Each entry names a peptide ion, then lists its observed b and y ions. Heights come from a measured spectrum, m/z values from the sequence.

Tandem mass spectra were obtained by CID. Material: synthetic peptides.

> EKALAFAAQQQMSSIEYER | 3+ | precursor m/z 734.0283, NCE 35
234.116;1% y3++
257.155;5% b5++
258.145;4% b2
304.162;6% y2
329.182;4% b3
355.179;1% y5++
366.208;1% b7++
442.211;7% y7++
442.266;7% b4
465.756;3% b9++
467.225;37% y3
507.732;6% y8++
513.303;13% b5
529.785;14% b10++
571.761;10% y9++
593.814;20% b11++
596.267;67% y4
635.790;21% y10++
659.335;40% b12++
660.372;38% b6
699.820;25% y11++
702.851;17% b13++
709.352;34% y5
770.857;52% y13++
796.384;50% y6
802.446;15% b8
844.391;56% y14++
867.430;12% b16++
879.909;29% y15++
883.416;100% y7
930.504;26% b9
936.451;6% y16++
948.962;4% b17++
971.970;6% y17++
1014.456;60% y8
1036.017;2% y18++
1058.563;11% b10
1142.515;18% y9
1186.621;3% b11
1270.573;9% y10
1317.662;1% b12

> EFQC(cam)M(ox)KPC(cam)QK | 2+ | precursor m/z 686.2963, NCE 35
275.171;4% y2
277.118;2% b2
330.679;1% y5++
404.196;8% y6++
405.177;6% b3
435.202;5% y3
469.199;5% b7++
484.212;10% y7++
532.255;100% y4
548.241;40% y8++
549.214;3% b8++
565.208;3% b4
613.244;14% b9++
621.775;66% y9++
660.350;21% y5
712.243;11% b5
807.385;11% y6
840.338;8% b6
937.391;2% b7
967.416;24% y7
1095.474;2% y8
1097.421;2% b8
1225.480;10% b9

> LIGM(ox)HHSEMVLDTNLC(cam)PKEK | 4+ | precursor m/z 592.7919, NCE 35
221.116;1% y5+++
227.175;31% b2
251.155;7% y4++
258.811;4% y6+++
264.799;3% b7+++
276.155;6% y2
284.197;7% b3
330.508;6% y8+++
331.171;7% y5++
351.493;2% b9+++
353.179;5% b6++
384.516;2% b10+++
387.713;12% y6++
396.695;10% b7++
404.250;7% y3
422.211;4% b11+++
431.232;15% b4
439.567;5% y11+++
461.216;18% b8++
483.248;15% y12+++
494.236;13% b13+++
495.258;70% y8++
501.303;56% y4
526.262;20% y13+++
526.736;37% b9++
532.250;21% b14+++
552.771;18% y9++
555.273;9% y14+++
568.291;16% b5
576.270;100% b10++
609.313;34% y10++
623.288;14% b16+++
632.812;26% b11++
646.645;18% y16+++
655.639;10% b17+++
658.848;25% y11++
661.334;49% y5
690.326;61% b12++
698.337;9% b18+++
705.350;4% b6
724.368;23% y12++
740.850;22% b13++
741.352;40% b19+++
774.418;36% y6
788.889;31% y13++
792.382;19% b7
797.871;70% b14++
854.413;25% b15++
888.461;11% y7
900.935;7% y15++
921.425;13% b8
934.429;11% b16++
969.464;4% y16++
989.508;11% y8
1042.982;1% y17++
1052.465;2% b9
1071.492;1% y18++
1104.535;8% y9
1111.524;1% b19++
1128.035;1% y19++
1151.534;2% b10
1217.620;2% y10
1264.618;1% b11
1316.688;1% y11

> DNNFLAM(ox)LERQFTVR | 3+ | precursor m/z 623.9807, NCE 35
175.119;1% y1
188.121;1% y3++
230.077;14% b2
274.187;2% y2
325.685;1% y5++
344.120;9% b3
375.235;9% y3
403.735;12% y6++
468.257;15% y7++
491.188;26% b4
522.303;7% y4
524.799;15% y8++
598.316;43% y9++
604.273;12% b5
610.790;6% b10++
633.835;62% y10++
650.362;7% y5
674.819;3% b11++
675.310;5% b6
690.377;100% y11++
748.354;5% b12++
763.911;53% y12++
798.877;4% b13++
806.463;2% y6
820.932;91% y13++
822.345;21% b7
848.412;2% b14++
935.429;2% b8
935.506;2% y7
1048.590;1% y8
1064.472;1% b9
1195.625;1% y9
1220.573;1% b10
1348.631;1% b11

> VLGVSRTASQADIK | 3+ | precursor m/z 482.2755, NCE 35
147.113;1% y1
188.116;1% y3++
213.160;7% b2
260.197;3% y2
270.181;1% b3
306.695;1% b6++
331.179;1% y6++
357.219;1% b7++
366.698;1% y7++
369.250;1% b4
375.224;1% y3
392.737;1% b8++
417.222;1% y8++
436.253;1% b9++
446.261;1% y4
456.282;1% b5
495.272;1% y9++
500.283;1% b10++
535.801;1% b11++
538.788;5% y10++
574.320;1% y5
588.323;1% y11++
593.315;3% b12++
612.383;1% b6
616.833;100% y12++
649.857;1% b13++
661.352;1% y6
673.375;7% y13++
713.430;1% b7
732.389;1% y7
784.468;1% b8
833.436;1% y8
871.500;1% b9
1185.622;1% b12

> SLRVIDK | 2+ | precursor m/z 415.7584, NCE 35
147.113;22% y1
201.123;2% b2
237.650;1% y4++
262.140;16% y2
285.192;1% b5++
315.700;2% y5++
342.706;3% b6++
357.224;8% b3
372.242;4% y6++
375.224;5% y3
456.293;7% b4
474.292;4% y4
569.377;38% b5
630.393;7% y5
684.404;100% b6
743.477;1% y6

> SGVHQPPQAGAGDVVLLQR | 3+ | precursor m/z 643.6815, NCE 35
208.634;1% y3++
244.129;1% b3
255.127;1% b5++
303.178;23% y2
314.711;1% y5++
352.180;1% b7++
364.245;1% y6++
381.188;3% b4
416.209;56% b8++
416.262;56% y3
421.758;2% y7++
450.269;1% y8++
451.728;16% b9++
480.238;14% b10++
485.788;4% y9++
509.247;10% b5
514.298;3% y10++
515.757;62% b11++
529.346;66% y4
544.268;27% b12++
549.817;12% y11++
601.781;75% b13++
606.299;4% b6
628.414;100% y5
651.315;27% b14++
662.373;2% y13++
700.849;88% b15++
703.352;2% b7
710.899;14% y14++
727.482;22% y6
757.392;85% b16++
774.928;1% y15++
813.934;62% b17++
831.411;11% b8
842.509;20% y7
843.458;9% y16++
877.963;38% b18++
892.992;1% y17++
899.531;52% y8
902.448;8% b9
921.503;1% y18++
959.469;6% b10
970.568;7% y9
1027.589;9% y10
1030.506;3% b11
1087.528;1% b12
1098.627;5% y11
1202.555;2% b13
1226.685;1% y12
1301.623;1% b14
1513.776;1% b16

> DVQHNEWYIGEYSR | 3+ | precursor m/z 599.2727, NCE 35
175.119;1% y1
213.111;1% y3++
215.103;1% b2
262.151;3% y2
306.143;1% y5++
343.161;1% b3
362.156;1% b6++
362.685;19% y6++
425.214;11% y3
444.217;8% y7++
455.196;10% b7++
480.220;1% b4
536.728;78% b8++
554.257;17% y4
593.270;2% b9++
594.263;1% b5
611.278;100% y5
621.781;15% b10++
686.302;17% b11++
723.306;4% b6
724.362;25% y6
727.328;1% y11++
767.833;8% b12++
791.358;2% y12++
811.350;5% b13++
887.426;7% y7
909.385;10% b7
1072.448;30% b8
1073.505;12% y8
1185.532;1% b9
1202.548;1% y9
1242.554;1% b10
1316.591;1% y10
1371.596;1% b11

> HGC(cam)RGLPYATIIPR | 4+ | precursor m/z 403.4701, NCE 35
136.589;4% y2++
171.078;1% b4+++
175.119;6% y1
178.063;1% b3++
190.085;1% b5+++
193.132;3% y3++
195.088;1% b2
249.674;7% y4++
256.113;2% b4++
260.131;1% b7+++
272.172;100% y2
300.197;20% y5++
314.485;1% b8+++
335.716;2% y6++
338.164;10% b9+++
341.166;7% b6++
355.118;1% b3
371.847;33% b10+++
385.256;95% y3
389.693;11% b7++
409.541;14% b11+++
419.587;1% y11+++
447.236;30% b12+++
471.224;31% b8++
498.340;25% y4
506.743;41% b9++
522.316;5% y9++
550.827;1% y10++
557.267;44% b10++
599.388;6% y5
613.809;23% b11++
628.877;1% y11++
670.351;2% b12++
670.425;2% y6
681.325;1% b6
778.378;1% b7
833.488;1% y7
941.441;1% b8
1012.478;1% b9

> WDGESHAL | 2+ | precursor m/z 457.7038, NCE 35
132.102;5% y1
203.139;11% y2
214.119;5% y4++
278.640;1% y5++
302.114;40% b2
307.151;1% y6++
340.198;5% y3
356.638;3% b6++
359.135;3% b3
364.664;1% y7++
392.156;15% b7++
427.230;30% y4
488.178;5% b4
556.273;6% y5
575.210;1% b5
613.294;100% y6
712.269;4% b6
728.321;21% y7
783.306;7% b7

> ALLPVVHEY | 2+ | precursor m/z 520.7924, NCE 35
182.081;1% y1
185.128;16% b2
298.213;31% b3
311.124;1% y2
323.663;1% y5++
365.734;1% b7++
372.190;13% y6++
395.265;1% b4
428.732;45% y7++
430.255;1% b8++
448.183;3% y3
485.274;1% y8++
494.334;1% b5
547.251;2% y4
593.402;3% b6
646.320;1% y5
730.461;1% b7
743.372;100% y6
856.456;17% y7
859.504;1% b8
969.540;1% y8